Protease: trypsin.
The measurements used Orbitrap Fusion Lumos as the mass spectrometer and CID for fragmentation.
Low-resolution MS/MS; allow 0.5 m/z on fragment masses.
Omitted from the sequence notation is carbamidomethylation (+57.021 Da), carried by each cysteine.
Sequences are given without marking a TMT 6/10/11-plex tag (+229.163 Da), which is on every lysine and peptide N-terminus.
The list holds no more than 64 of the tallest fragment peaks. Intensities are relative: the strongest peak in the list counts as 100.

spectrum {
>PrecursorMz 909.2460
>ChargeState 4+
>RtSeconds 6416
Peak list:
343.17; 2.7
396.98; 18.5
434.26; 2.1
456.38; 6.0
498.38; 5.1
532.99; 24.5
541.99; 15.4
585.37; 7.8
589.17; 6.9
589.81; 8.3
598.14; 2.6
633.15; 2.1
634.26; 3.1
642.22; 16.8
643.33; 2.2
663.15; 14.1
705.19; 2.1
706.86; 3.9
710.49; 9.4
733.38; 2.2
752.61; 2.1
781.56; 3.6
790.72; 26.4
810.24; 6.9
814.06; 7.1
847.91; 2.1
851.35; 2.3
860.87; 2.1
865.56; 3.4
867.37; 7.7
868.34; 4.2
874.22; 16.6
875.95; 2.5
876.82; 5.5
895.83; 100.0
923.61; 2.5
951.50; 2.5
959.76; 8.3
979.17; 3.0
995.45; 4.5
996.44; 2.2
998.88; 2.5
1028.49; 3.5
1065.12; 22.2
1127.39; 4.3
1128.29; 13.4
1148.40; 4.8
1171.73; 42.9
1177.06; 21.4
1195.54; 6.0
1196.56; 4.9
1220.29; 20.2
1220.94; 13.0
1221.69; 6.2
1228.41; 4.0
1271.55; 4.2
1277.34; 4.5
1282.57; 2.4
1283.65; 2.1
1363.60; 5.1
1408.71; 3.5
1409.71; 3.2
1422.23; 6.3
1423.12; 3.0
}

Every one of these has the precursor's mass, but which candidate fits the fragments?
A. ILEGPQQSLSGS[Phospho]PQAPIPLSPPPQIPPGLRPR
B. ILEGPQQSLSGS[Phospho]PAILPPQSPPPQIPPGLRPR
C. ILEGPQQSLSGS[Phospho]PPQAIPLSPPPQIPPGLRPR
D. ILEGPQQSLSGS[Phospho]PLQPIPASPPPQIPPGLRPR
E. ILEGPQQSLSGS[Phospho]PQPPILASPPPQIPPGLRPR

Which one? D, ILEGPQQSLSGS[Phospho]PLQPIPASPPPQIPPGLRPR. b and y ions matched in the spectrum: 20 for A, 19 for B, 20 for C, 22 for D and 20 for E.

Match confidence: 85%
Alternative assignments: ILEGPQQSLS[Phospho]GSPLQPIPASPPPQIPPGLRPR, probability 10%
Ions assigned (top candidate):
ion	m/z
b1	343.17
y7 2+	396.98
b2	456.38
b8 2+	541.99
b3	585.37
b4	642.22
b4 13C	643.33
y12 2+	663.15
y20 3+	710.49
y15 2+	790.72
b6	867.37
b6 13C	868.34
b15-H3PO4 2+	874.22
y17 2+	895.83
y18 2+	959.76
b17-H3PO4 2+	979.17
b7	995.45
b7 13C	996.44
y22 2+	1177.06
b9	1195.54
b9 13C	1196.56
y23 2+	1220.29
b10	1282.57
b10 13C	1283.65
b12-H3PO4	1408.71
b12-H3PO4 13C	1409.71